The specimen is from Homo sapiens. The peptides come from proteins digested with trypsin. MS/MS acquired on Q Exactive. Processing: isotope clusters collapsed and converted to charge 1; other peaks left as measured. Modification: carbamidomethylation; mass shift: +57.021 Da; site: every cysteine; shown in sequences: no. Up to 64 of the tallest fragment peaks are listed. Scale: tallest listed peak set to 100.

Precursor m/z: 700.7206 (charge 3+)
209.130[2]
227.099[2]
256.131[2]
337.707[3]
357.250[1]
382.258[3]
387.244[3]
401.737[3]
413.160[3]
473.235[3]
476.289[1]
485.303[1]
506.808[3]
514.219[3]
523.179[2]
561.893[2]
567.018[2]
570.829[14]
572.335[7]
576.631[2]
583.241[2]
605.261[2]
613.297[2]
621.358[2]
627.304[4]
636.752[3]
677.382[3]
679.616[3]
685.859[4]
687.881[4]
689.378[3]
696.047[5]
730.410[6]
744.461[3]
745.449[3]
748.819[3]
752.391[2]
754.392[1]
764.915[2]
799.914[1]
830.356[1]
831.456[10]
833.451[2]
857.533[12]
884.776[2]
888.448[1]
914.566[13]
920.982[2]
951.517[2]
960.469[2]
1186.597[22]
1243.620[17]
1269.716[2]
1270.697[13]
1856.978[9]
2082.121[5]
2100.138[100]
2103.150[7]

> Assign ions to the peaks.
357.250 y3 +LPK
485.303 y5 +AG
572.335 y6 +S
730.410 y8 +SA
831.456 y9 +T
1186.597 y12 +PEE
1243.620 y13 +G
382.258 b3 +KPR
744.461 b7
857.533 b8 +L
914.566 b9 +G
570.829 b11++ +PE
1269.716 b12 +E
764.915 b15++ +TSA
1856.978 b19
613.297 y13-H2O++
754.392 y16-NH3++
209.130 b2-NH3
799.914 b16-NH3++
2100.138 prec
476.289 internal PPPAL

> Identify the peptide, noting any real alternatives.
KPRPPPALGPEETSASAGLPK 99%

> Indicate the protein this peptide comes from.
Protein SET (SET, Q01105), residues 15 to 35.

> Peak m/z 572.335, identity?
The ion observed at m/z 572.335 is y6. It represents the last 6 residues (SAGLPK), charge 1+.